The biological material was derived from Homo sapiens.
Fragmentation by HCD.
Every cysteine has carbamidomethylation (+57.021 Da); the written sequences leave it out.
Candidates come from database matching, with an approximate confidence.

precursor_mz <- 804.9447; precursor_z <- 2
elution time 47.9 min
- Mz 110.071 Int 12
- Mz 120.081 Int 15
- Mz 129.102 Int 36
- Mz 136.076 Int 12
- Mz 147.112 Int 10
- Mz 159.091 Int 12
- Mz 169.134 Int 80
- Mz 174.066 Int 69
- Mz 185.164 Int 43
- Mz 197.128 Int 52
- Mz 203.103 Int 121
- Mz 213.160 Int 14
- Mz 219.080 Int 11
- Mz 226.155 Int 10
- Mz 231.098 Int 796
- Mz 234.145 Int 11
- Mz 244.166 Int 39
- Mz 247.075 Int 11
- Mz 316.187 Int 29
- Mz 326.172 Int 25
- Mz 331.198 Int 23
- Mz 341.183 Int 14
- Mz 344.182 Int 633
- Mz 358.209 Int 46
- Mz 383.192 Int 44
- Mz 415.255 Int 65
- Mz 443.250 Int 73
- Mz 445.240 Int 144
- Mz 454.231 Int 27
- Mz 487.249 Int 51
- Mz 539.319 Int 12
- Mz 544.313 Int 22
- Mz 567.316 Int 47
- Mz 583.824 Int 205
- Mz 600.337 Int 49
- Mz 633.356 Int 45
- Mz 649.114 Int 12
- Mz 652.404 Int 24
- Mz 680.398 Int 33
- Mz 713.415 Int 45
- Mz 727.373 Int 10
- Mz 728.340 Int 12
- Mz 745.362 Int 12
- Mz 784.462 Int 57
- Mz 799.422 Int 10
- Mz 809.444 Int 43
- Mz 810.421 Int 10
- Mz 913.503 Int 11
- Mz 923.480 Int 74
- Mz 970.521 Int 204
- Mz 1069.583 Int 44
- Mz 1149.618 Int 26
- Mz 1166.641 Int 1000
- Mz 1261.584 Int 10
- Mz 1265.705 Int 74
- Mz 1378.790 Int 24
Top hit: TEIVPVGEALLENPK
How sure: 99%
PTMs: none | Chemical formula: C72H121N17O24 | Calculated monoisotopic mass: 1607.8770 Da | Precursor error: -1.4 ppm | Backbone bonds with an ion: 13 of 14 | Neutral mass: 1607.875 Da
Fragment ions: 129.102 = y1-H2O+, 147.112 = y1+, 169.134 = internal-VP-CO, 185.164 = internal-IV-CO, 197.128 = internal-VP, 203.103 = a2+, 213.160 = internal-IV, 226.155 = y2-H2O+, 231.098 = b2+, 244.166 = y2+, 316.187 = a3+, 326.172 = b3-H2O+, 341.183 = y3-NH3+, 344.182 = b3+, 358.209 = y3+, 383.192 = internal-PVGE, 415.255 = a4+, 443.250 = b4+, 454.231 = internal-LENP, 487.249 = y4+, 567.316 = internal-PVGEAL, 583.824 = y11++, 600.337 = y5+, 633.356 = y12++, 713.415 = y6+, 784.462 = y7+, 913.503 = y8+, 970.521 = y9+, 1069.583 = y10+, 1149.618 = y11-NH3+, 1166.641 = y11+, 1265.705 = y12+, 1378.790 = y13+